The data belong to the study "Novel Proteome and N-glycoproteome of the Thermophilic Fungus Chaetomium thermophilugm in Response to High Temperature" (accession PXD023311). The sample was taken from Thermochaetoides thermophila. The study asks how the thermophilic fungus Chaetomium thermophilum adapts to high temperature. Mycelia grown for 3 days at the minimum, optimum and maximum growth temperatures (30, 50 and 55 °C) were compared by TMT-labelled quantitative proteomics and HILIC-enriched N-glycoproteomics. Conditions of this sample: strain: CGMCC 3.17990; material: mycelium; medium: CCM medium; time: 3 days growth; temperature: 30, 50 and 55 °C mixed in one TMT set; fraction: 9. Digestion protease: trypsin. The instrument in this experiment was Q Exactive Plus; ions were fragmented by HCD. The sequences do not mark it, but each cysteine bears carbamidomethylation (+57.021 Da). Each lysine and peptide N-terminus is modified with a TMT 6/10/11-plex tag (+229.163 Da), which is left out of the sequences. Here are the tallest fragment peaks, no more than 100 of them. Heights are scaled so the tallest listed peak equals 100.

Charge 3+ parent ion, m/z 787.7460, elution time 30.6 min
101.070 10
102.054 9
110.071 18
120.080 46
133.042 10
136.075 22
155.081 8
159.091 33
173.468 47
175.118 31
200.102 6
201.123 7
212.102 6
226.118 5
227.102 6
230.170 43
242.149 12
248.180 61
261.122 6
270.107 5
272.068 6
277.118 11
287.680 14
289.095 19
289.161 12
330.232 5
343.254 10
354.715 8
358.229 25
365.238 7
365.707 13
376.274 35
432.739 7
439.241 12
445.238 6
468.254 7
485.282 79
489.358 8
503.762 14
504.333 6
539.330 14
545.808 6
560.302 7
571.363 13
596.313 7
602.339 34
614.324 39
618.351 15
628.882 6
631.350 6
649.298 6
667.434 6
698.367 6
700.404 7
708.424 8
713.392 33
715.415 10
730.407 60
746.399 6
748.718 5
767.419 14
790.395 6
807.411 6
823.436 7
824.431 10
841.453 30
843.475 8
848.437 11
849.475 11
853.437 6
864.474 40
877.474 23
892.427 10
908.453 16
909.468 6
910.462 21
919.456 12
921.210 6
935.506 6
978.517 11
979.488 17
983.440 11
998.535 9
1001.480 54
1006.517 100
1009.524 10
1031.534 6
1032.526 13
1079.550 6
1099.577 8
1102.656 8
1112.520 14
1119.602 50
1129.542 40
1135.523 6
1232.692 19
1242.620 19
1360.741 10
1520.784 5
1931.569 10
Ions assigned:
y1 +R: 175.12
y2 +N: 289.16
y4 +PV: 485.28
y5 +E: 614.32
y6 +V: 713.39
y7 +Q: 841.45
y8 +C: 1001.48
y9 +Q: 1129.54
y10 +L: 1242.62
b1 +Q: 358.23
b4 +PFQ: 730.41
b5 +F: 877.47
b6 +E: 1006.52
b7 +I: 1119.60
b8 +L: 1232.69
b9 +Q: 1360.74
b10 +C: 1520.78
y4-NH3: 468.25
y5-H2O: 596.31
y7-H2O: 823.44
y7-NH3: 824.43
y9-NH3: 1112.52
y13-H2O^2: 807.41
a1: 330.23
a5: 849.48
a6: 978.52
int EP: 227.10
int LQ: 242.15
int FE: 277.12
int QC: 289.10
int PFQFE: 649.30
Q immonium: 101.07
E immonium: 102.05
F immonium: 120.08
C(cam) immonium: 133.04
cleaved tag: 230.17
Shortlist:
* QPFQFEILQCQVEPVNR	very high, 99%
Formula: C103[13C]4H166N27[15N]O30S
Monoisotopic mass: 2360.2150 Da
Precursor error: +0.5 ppm
Matched intensity: 53%
Bonds covered: 13 of 16
Protein's organism: Chaetomium thermophilum
Precursor neutral mass: 2360.216 Da
Residues whose order the peaks leave open: P2-Q4, P14-V15